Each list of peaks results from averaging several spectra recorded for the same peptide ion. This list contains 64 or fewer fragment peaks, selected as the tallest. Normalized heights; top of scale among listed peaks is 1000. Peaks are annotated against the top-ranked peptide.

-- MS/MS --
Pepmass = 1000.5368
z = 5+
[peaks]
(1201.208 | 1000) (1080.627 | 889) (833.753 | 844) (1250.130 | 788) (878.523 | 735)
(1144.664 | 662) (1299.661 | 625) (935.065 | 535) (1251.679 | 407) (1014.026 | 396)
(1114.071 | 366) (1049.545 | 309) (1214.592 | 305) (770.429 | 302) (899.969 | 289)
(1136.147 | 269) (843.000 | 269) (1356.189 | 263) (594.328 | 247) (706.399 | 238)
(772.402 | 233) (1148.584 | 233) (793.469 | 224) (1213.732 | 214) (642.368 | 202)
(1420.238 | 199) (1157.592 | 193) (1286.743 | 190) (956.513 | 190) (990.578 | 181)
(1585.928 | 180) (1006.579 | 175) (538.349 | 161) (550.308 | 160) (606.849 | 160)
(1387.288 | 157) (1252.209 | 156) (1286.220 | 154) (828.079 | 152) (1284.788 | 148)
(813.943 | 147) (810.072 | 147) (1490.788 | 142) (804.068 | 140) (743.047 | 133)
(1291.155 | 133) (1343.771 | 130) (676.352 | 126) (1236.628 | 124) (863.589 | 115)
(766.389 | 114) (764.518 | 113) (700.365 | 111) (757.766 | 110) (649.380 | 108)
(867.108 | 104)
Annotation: {"538.349": "y4", "764.518": "y6", "863.589": "y7", "1284.788": "y11", "1585.928": "y14", "793.469": "y14++", "843.000": "y15++", "878.523": "y16++", "935.065": "y17++", "1080.627": "y19++", "1144.664": "y20++", "1201.208": "y21++", "649.380": "b5", "550.308": "b9++", "606.849": "b10++", "642.368": "b11++", "706.399": "b12++", "770.429": "b13++", "813.943": "b14++", "899.969": "b16++", "956.513": "b17++", "1014.026": "b18++", "676.352": "b18+++", "1049.545": "b19++", "1114.071": "b20++", "743.047": "b20+++", "1157.592": "b21++", "1214.592": "b22++", "810.072": "b22+++", "1250.130": "b23++", "833.753": "b23+++", "1299.661": "b24++", "1356.189": "b25++", "1420.238": "b26++", "990.578": "y18-NH3++", "1136.147": "y20-NH3++", "1148.584": "b21-H2O++", "1291.155": "b24-NH3++"}
Sequence: IRELHHAIELAQQSGDLDAESNAVLQYQIAVTEAAHNVVLLHLLR 99%
Modified residues: none
Explained intensity: 80%
Cleavages seen: 26 of 44
Protein match: Pyruvate dehydrogenase complex repressor (pdhR, P0ACL9)
Location: 127-171
Species: Escherichia coli
Order not shown by the fragments: I1-H5, H6-E9, G15-D16, Y27-Q28, T32-A34, A35-V38, H42-R45

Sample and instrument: The analysed material came from Escherichia coli. The fragments were produced by HCD.